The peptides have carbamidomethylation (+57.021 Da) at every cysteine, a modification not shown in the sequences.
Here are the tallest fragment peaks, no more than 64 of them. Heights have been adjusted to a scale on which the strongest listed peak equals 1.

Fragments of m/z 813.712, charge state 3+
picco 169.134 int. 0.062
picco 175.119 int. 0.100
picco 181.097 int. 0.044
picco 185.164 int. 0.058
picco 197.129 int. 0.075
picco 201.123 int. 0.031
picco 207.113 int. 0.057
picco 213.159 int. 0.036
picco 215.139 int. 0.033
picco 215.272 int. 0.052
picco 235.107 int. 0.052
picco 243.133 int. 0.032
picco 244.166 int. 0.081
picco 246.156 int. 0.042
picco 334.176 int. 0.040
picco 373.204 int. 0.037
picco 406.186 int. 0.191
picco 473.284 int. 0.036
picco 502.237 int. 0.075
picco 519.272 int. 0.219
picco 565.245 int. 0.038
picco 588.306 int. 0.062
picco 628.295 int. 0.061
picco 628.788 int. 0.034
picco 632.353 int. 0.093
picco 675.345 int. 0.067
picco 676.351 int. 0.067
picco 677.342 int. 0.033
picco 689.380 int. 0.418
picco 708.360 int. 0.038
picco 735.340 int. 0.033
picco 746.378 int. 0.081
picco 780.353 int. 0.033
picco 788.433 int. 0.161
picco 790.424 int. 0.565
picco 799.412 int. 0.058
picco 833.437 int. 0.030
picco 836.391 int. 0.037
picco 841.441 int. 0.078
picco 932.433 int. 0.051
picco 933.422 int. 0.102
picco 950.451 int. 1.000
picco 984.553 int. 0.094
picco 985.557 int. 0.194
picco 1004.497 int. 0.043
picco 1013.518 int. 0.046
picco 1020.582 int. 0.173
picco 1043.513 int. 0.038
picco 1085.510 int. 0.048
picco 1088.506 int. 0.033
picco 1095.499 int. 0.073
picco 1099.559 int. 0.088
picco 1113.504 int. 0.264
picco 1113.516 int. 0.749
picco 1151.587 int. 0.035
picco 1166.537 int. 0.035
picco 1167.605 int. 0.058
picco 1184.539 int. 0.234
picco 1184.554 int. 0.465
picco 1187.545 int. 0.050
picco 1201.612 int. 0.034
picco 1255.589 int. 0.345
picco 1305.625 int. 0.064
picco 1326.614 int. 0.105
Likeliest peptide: YGIACGLTNYAAAYCTGLLCAR - very strong, 99%
Calculated monoisotopic mass: 2438.1181 Da
Backbone bonds with an ion: 16 of 21
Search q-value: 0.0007
Protein's organism: Danio rerio
Measured neutral mass: 2438.114 Da
Order taken from the database: Y1-I3, A4-C5, G6-L7, Y14-C15
Identified fragments: 175.119 [y1] | 246.156 [y2] | 406.186 [y3] | 519.272 [y4] | 632.353 [y5] | 689.380 [y6] | 790.424 [y7] | 1113.516 [y9] | 1184.554 [y10] | 628.295 [y11²⁺] | 334.176 [b3] | 565.245 [b5] | 735.340 [b7] | 836.391 [b8] | 950.451 [b9] | 1113.504 [b10] | 1184.539 [b11] | 1255.589 [b12] | 1326.614 [b13] | 932.433 [b9-H2O] | 933.422 [b9-NH3] | 1095.499 [b10-H2O] | 1166.537 [b11-H2O] | 1085.510 [a10] | 197.129 [int(LT-H2O)] | 207.113 [int(YA-CO)] | 215.139 [int(LT)] | 235.107 [int(YA)]

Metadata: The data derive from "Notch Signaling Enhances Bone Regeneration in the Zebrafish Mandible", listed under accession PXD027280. Origin (species): Danio rerio. Recorded for this sample: material: regenerating mandible tissue. The peptides result from digestion with trypsin. MS used: Q Exactive HF. Where isotope peaks gave a fragment's charge, it was converted to its singly charged m/z.